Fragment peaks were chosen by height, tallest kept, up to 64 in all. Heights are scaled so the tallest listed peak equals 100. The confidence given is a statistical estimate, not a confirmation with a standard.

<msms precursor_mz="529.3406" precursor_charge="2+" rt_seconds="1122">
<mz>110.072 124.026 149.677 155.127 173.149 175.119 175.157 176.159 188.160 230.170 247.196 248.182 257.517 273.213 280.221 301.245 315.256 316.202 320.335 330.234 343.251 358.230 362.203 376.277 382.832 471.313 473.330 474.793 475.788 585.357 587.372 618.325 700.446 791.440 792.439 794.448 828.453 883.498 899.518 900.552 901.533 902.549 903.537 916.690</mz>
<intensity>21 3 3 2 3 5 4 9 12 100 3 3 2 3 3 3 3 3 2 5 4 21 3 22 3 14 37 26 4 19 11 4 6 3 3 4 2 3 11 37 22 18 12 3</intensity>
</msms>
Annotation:
376.277,y1 +K(+229.16)
473.330,y2 +P
358.230,b2 +(+229.16)-AG
585.357,b5 +AVG
273.213,a1
330.234,a2
230.170,cleaved tag
First choice: (+229.16)-AGAVGPK(+229.16)
Reliability: 30%
Observed mass: 1056.667 Da

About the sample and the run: Organism: Homo sapiens. Sample conditions: run type: fraction series; material: synovial tissue; mixed groups: rheumatoid arthritis pools and osteoarthritis pools; extract: high pH reversed-phase peptide fraction. Protein cleavage by trypsin. Note that the data were acquired on Q Exactive with HCD fragmentation.